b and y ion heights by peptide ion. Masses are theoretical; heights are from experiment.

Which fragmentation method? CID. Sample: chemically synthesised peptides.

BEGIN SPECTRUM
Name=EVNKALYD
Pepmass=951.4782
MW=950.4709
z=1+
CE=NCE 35
|m/e|Rel. Int.|Ion|
|---:|---:|---:|
|343.161|4|b3+|
|471.256|17|b4+|
|542.293|31|b5+|
|609.324|19|y5+|
|655.377|65|b6+|
|723.367|15|y6+|
|818.441|100|b7+|
END SPECTRUM

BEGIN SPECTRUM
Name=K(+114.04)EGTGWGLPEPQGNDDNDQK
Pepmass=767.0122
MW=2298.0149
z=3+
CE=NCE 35
|m/e|Rel. Int.|Ion|
|---:|---:|---:|
|275.171|3|y2+|
|472.235|2|b8++|
|504.241|2|y4+|
|530.257|1|b4+|
|565.739|54|y10++|
|585.283|4|b10++|
|587.278|1|b5+|
|619.268|2|y5+|
|678.787|100|y12++|
|697.839|3|b12++|
|726.349|2|b13++|
|734.295|3|y6+|
|735.329|6|y13++|
|773.358|2|b6+|
|830.379|5|b7+|
|848.338|2|y7+|
|856.879|5|y15++|
|885.390|2|y16++|
|905.360|8|y8+|
|943.463|43|b8+|
|955.419|1|b17++|
|964.424|3|y18++|
|1012.933|2|b18++|
|1076.962|3|b19++|
|1130.471|14|y10+|
|1169.559|21|b10+|
|1356.566|6|y12+|
END SPECTRUM

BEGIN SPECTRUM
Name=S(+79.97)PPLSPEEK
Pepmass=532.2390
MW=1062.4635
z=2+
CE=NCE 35
|m/e|Rel. Int.|Ion|
|---:|---:|---:|
|265.058|15|b2+|
|276.155|33|y2+|
|295.145|2|y5++|
|351.687|2|y6++|
|362.111|6|b3+|
|400.213|78|y7++|
|405.198|3|y3+|
|475.195|48|b4+|
|502.251|100|y4+|
|562.227|34|b5+|
|589.283|92|y5+|
|702.367|54|y6+|
|788.323|24|b7+|
|799.420|34|y7+|
|917.365|7|b8+|
END SPECTRUM

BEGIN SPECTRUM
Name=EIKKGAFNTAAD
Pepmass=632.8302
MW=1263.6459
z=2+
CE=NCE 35
|m/e|Rel. Int.|Ion|
|---:|---:|---:|
|205.082|8|y2+|
|243.134|8|b2+|
|371.229|12|b3+|
|377.167|15|y4+|
|491.210|20|y5+|
|495.274|14|b9++|
|499.324|56|b4+|
|511.767|46|y10++|
|530.793|22|b10++|
|556.345|22|b5+|
|566.311|100|b11++|
|568.309|100|y11++|
|638.278|2|y6+|
|709.315|2|y7+|
|766.337|20|y8+|
|774.451|20|b7+|
|888.494|19|b8+|
|894.432|29|y9+|
|989.541|8|b9+|
|1022.527|19|y10+|
|1060.579|7|b10+|
END SPECTRUM

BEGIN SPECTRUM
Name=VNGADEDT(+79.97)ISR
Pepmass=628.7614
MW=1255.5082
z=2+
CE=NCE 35
|m/e|Rel. Int.|Ion|
|---:|---:|---:|
|214.119|2|b2+|
|262.151|5|y2+|
|271.140|2|b3+|
|342.177|3|b4+|
|375.235|2|y3+|
|400.663|2|y6++|
|457.204|2|b5+|
|458.176|4|y7++|
|522.206|8|y9++|
|556.249|4|y4+|
|579.227|100|y10++|
|586.247|2|b6+|
|671.276|5|y5+|
|701.274|1|b7+|
|800.319|4|y6+|
|882.288|1|b8+|
|915.346|11|y7+|
|986.383|3|y8+|
|995.372|3|b9+|
|1043.404|9|y9+|
END SPECTRUM

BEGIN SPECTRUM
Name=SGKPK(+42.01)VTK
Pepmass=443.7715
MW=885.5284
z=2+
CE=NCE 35
|m/e|Rel. Int.|Ion|
|---:|---:|---:|
|147.113|5|y1+|
|185.608|4|b4++|
|248.160|4|y2+|
|273.156|5|b3+|
|347.229|2|y3+|
|370.208|4|b4+|
|371.745|20|y6++|
|400.255|8|y7++|
|517.334|5|y4+|
|540.314|2|b5+|
|614.387|100|y5+|
|639.382|8|b6+|
|740.430|11|b7+|
|742.482|2|y6+|
END SPECTRUM

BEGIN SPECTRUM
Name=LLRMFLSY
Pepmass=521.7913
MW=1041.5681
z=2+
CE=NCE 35
|m/e|Rel. Int.|Ion|
|---:|---:|---:|
|182.081|39|y1+|
|227.175|3|b2+|
|269.113|62|y2+|
|382.197|8|y3+|
|383.277|7|b3+|
|387.738|3|b6++|
|408.707|3|y6++|
|431.254|28|b7++|
|465.249|2|y7++|
|514.317|5|b4+|
|660.306|4|y5+|
|661.385|19|b5+|
|774.469|100|b6+|
|816.407|13|y6+|
|861.502|64|b7+|
|929.491|1|y7+|
END SPECTRUM